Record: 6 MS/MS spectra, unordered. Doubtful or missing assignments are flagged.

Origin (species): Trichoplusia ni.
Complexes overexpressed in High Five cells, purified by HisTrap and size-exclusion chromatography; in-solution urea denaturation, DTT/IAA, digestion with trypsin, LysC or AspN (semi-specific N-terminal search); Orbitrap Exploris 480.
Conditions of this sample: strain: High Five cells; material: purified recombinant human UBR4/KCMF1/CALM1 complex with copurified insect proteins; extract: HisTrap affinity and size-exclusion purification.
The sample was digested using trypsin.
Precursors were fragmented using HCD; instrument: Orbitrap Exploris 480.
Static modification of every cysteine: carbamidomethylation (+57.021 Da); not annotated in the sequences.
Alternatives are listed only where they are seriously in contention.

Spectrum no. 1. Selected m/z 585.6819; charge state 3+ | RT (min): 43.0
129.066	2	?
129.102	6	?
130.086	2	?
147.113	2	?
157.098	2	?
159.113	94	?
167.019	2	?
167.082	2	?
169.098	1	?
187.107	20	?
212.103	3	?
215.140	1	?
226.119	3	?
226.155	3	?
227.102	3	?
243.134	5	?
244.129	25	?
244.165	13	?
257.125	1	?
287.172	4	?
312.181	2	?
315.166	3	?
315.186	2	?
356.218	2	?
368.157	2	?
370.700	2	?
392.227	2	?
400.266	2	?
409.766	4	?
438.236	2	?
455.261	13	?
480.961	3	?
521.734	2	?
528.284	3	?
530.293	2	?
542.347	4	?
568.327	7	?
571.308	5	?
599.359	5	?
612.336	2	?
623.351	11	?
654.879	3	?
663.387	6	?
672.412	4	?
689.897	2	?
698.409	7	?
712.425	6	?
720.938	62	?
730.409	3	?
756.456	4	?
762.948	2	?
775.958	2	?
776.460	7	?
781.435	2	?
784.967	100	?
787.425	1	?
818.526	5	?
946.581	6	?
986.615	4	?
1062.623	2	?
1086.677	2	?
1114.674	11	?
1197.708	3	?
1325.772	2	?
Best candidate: no confident match

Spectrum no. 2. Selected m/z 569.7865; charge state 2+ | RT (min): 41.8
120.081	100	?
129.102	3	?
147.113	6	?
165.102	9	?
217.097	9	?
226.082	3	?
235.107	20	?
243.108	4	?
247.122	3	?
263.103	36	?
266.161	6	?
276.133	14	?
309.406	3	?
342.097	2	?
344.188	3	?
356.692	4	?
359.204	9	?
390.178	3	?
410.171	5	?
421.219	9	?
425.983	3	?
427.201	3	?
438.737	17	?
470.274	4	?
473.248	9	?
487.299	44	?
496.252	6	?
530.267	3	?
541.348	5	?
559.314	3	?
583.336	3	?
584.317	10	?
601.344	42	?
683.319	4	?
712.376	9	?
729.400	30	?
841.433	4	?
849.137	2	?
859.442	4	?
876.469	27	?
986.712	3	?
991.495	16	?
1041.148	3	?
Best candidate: no peptide assigned

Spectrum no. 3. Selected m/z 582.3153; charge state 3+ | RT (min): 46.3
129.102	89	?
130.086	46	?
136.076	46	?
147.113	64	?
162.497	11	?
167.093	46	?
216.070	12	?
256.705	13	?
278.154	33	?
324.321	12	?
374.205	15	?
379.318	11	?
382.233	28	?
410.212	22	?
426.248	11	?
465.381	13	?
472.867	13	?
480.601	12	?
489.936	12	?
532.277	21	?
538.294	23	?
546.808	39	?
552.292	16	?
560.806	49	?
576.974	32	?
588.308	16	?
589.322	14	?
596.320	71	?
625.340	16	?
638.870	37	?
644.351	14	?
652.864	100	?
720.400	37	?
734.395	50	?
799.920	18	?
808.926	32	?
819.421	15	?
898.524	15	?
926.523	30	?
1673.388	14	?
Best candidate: no confident match

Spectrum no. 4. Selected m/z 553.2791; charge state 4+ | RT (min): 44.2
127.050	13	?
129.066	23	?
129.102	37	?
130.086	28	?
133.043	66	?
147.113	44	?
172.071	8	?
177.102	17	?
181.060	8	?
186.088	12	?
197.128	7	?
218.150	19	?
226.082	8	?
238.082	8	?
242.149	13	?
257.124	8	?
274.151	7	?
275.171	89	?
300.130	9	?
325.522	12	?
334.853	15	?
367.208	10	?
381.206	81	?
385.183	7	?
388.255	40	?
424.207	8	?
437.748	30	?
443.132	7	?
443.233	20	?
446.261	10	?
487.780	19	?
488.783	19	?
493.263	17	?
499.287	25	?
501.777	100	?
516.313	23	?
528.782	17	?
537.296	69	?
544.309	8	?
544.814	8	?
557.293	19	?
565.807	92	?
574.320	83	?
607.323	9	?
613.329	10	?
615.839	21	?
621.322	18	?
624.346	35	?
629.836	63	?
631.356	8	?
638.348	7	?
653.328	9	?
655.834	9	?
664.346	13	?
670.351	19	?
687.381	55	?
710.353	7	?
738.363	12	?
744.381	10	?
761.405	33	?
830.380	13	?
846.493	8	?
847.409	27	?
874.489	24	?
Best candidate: no confident match

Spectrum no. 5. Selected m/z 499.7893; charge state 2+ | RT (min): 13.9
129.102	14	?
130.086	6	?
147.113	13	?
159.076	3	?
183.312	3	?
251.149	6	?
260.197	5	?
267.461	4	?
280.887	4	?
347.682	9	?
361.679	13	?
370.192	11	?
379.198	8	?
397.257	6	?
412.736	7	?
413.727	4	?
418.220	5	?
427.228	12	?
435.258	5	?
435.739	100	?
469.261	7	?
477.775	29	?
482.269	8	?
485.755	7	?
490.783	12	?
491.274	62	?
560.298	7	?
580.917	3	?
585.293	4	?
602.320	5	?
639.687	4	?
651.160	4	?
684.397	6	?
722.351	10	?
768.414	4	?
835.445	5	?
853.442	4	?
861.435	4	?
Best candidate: no reliable match

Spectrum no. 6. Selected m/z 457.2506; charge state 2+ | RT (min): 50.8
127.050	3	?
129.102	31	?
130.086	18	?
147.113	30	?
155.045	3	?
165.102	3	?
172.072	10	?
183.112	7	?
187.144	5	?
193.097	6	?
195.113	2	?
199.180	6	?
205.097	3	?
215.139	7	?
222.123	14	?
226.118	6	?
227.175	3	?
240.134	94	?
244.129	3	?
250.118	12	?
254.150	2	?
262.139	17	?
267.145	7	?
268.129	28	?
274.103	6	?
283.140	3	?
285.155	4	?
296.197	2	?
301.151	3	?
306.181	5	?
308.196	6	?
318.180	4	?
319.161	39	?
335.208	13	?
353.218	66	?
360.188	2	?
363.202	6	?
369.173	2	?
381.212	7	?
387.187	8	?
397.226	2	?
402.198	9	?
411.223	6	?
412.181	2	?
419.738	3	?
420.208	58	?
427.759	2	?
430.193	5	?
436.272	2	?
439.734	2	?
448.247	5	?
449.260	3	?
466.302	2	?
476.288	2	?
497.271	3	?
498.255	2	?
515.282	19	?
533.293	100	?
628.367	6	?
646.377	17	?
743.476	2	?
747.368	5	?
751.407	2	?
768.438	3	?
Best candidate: no peptide assigned